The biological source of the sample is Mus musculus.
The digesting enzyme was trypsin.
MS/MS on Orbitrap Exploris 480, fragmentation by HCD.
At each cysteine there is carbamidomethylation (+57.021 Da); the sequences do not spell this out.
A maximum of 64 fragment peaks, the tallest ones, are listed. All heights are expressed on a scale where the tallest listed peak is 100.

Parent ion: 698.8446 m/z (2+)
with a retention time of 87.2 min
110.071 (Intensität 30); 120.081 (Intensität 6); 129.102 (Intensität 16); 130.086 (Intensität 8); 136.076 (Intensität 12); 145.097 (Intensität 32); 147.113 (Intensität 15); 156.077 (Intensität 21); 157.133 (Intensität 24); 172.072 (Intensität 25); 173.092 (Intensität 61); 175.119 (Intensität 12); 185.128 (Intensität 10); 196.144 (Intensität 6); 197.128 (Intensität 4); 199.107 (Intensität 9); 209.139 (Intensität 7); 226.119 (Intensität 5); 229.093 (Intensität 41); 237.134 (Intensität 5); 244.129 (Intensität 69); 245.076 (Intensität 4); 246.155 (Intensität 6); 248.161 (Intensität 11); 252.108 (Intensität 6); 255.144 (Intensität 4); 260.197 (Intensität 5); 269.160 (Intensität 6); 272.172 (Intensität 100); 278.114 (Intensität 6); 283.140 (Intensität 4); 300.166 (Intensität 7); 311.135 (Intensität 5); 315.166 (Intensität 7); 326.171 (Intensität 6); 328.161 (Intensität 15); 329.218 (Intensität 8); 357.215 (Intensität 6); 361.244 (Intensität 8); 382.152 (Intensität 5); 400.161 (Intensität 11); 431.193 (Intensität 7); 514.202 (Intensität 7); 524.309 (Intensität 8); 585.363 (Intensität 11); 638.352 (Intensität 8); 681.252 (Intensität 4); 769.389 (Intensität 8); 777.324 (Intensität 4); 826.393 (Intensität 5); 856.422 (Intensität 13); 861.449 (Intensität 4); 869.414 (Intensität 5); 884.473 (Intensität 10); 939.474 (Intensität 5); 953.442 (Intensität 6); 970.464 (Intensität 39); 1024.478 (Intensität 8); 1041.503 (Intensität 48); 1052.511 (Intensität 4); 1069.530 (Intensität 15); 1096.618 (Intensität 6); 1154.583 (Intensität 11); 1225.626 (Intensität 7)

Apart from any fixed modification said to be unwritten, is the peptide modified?
No, there is none to report.

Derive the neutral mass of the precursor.
1395.675 Da, where the mass equals 2 times (m/z − 1.00728).

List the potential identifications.
NGGVVTTAFYDPR 99%

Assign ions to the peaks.
Imm-F 120.081
Imm-Y 136.076
b2 172.072
y1 175.119
b3 229.093
y2-17 255.144
y2 272.172
a4 300.166
b4-17 311.135
b4 328.161
y7 869.414
y8-17 953.442
y8 970.464
y9-17 1052.511
y9 1069.530
y11 1225.626
Probably mixed in: TAAIANSMNYLTK, charge 2, m/z 699.36; its peaks: y1 147.113, b2 173.092, b3 244.129, y2 248.161, b4 357.215, y3 361.244, y4 524.309, y5 638.352, y6 769.389, y7 856.422, y9 1041.503, y10 1154.583